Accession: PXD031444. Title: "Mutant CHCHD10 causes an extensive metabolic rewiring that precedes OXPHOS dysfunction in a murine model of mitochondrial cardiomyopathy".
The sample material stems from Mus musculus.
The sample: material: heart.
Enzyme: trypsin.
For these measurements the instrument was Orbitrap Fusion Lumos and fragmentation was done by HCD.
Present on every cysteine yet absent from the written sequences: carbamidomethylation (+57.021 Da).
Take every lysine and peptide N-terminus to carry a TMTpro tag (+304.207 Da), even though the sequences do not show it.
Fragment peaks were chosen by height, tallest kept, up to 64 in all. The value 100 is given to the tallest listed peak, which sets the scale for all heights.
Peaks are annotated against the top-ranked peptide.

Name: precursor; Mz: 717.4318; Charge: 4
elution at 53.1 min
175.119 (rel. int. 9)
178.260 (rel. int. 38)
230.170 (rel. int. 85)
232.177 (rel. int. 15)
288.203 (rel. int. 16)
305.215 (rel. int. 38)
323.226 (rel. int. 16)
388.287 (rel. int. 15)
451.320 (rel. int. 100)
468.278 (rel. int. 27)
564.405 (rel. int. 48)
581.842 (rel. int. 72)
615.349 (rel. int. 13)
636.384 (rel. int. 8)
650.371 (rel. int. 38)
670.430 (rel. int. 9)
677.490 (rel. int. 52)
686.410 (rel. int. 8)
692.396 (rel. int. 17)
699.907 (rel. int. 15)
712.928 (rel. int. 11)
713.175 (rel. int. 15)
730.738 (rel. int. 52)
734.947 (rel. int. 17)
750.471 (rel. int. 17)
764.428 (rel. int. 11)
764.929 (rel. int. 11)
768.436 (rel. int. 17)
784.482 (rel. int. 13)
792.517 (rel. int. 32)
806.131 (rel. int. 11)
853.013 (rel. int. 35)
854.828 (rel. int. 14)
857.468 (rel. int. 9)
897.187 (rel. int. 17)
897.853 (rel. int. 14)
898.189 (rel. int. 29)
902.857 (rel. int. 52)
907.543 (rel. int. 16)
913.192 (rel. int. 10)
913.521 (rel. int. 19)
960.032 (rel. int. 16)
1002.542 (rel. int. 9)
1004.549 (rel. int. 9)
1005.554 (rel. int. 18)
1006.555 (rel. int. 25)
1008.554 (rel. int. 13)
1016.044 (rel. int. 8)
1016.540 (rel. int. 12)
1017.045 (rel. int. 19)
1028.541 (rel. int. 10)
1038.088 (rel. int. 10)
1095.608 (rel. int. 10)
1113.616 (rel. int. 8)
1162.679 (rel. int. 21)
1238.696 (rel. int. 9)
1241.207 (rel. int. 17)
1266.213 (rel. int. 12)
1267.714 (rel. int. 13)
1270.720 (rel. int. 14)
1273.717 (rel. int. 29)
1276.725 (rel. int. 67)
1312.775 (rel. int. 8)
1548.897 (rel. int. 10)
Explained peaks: y1 at 451.320, y2 at 564.405, y3 at 677.490, y4 at 792.517, y5 at 907.543, y6++ at 670.430, y7++ at 734.947, y8++ at 784.482, y9++ at 853.013, b1 at 468.278, b2 at 615.349, b4 at 1162.679, b4++ at 581.842, b5++ at 650.371, b6++ at 699.907, b7++ at 764.428, b9++ at 1038.088, b9+++ at 692.396, b10++ at 1095.608, b10+++ at 730.738, b11+++ at 768.436, b12+++ at 806.131, precursor-H2O++++ at 712.928, precursor-NH3++++ at 713.175, intact tag at 305.215, b7++ 13C at 764.929
Top candidate: YFKDHVEKDDIIK
How sure: probable, 90%
Mods: only the fixed ones
Formula: C108[13C]28H216N22[15N]8O35
Mass error: +8.2 ppm
Intensity explained: 50%
Cleavages seen: 11 of 12
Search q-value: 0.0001
Order not fixed by the main ion series: K3-D4